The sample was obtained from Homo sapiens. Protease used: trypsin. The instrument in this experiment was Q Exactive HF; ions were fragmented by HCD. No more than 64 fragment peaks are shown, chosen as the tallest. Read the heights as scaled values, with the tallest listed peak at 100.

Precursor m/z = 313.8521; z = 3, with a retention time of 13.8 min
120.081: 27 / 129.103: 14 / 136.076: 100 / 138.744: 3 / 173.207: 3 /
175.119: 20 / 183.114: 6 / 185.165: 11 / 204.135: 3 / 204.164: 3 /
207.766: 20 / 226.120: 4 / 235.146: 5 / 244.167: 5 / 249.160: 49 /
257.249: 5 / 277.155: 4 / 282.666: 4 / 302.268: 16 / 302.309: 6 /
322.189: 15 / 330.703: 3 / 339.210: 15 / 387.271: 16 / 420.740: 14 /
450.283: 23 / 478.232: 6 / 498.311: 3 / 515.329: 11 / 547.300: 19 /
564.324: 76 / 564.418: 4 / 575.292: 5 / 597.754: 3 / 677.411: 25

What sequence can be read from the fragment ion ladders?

Precursor at m/z 313.8521 and 3+, hence neutral mass 938.534 Da.

y ions in order from the C-terminus, measured from water plus a proton (19.018):
y1 175.119: +156.101 = R
y2 322.189: +147.070 = F
y3 450.283: +128.094 = K
y4 564.324: +114.041 = N
y5 677.411: +113.087 = L/I
Last y ion to whole peptide (MH+): 262.13 = a gap that fits V + Y (order open)

Sequence with mass gaps: [gap 262.13]LNKFR. Each L may be isoleucine.

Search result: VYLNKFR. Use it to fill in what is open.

262.13: VY, 262.132 by calculation
Peptide mass: 938.534 Da (calculated).

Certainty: confident
Fragment annotation: 175.119: y1 +R | 322.189: y2 +F | 450.283: y3 +K | 564.324: y4 +N | 282.666: y4++ | 677.411: y5 +L | 339.210: y5++ | 420.740: y6++ +Y | 547.300: y4-NH3 | 235.146: a2 | 249.160: internal YL-CO | 277.155: internal YL | 120.081: immonium F | 136.076: immonium Y